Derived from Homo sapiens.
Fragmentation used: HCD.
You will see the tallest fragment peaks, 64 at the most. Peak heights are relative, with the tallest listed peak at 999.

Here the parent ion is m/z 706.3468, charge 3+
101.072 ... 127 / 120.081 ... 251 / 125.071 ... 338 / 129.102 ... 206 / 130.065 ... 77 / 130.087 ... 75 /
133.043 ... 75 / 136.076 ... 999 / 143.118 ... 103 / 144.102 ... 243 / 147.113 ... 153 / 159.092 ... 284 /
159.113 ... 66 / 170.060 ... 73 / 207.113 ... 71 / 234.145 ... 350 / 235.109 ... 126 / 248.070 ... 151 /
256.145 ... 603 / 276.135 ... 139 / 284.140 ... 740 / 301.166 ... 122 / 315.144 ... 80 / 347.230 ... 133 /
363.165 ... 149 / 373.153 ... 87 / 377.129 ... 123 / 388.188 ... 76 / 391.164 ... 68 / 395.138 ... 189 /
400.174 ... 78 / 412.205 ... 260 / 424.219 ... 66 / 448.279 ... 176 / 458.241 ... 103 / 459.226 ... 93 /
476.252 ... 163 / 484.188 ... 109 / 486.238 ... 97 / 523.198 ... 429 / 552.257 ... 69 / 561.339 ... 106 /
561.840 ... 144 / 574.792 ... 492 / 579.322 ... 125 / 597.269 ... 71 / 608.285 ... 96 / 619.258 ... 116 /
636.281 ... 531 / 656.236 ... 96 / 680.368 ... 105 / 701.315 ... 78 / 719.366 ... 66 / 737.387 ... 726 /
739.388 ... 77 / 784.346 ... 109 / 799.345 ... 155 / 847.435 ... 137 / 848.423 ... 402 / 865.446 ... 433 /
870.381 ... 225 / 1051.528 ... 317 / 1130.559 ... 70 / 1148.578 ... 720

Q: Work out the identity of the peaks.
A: 147.113: y1 +K | 234.145: y2 +S | 347.230: y3 +L | 448.279: y4 +T | 579.322: y5 +M | 680.368: y6 +T | 737.387: y7 +G | 865.446: y8 +Q | 1051.528: y9 +W | 1148.578: y10 +P | 574.792: y10^2+ | 248.070: b2 +C[+57.0215]S | 395.138: b3 +F | 523.198: b4 +Q | 636.281: b5 +I | 799.345: b6 +Y | 870.381: b7 +A | 129.102: y1-H2O | 130.087: y1-NH3 | 847.435: y8-H2O | 848.423: y8-NH3 | 424.219: y8-H2O^2+ | 1130.559: y10-H2O | 377.129: b3-H2O | 619.258: b5-NH3 | 133.043: a1 | 608.285: a5 | 207.113: SF-CO internal | 235.109: SF internal | 256.145: PW-CO internal | 276.135: FQ internal | 284.140: PW internal | 315.144: WQ internal | 363.165: SFQ internal | 391.164: GTMT internal | 476.252: SFQI internal | 101.072: imm(Q) | 120.081: imm(F) | 136.076: imm(Y) | 159.092: imm(W)

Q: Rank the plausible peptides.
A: C[+57.0215]SFQIYAVPWQGTMTLSK [firm, 99%]

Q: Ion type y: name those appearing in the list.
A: y1, y2, y3, y4, y5, y6, y7, y8, y9 and y10.

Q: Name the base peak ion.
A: The peak at m/z 136.076 is assigned to imm(Y), which represents the immonium ion of tyrosine.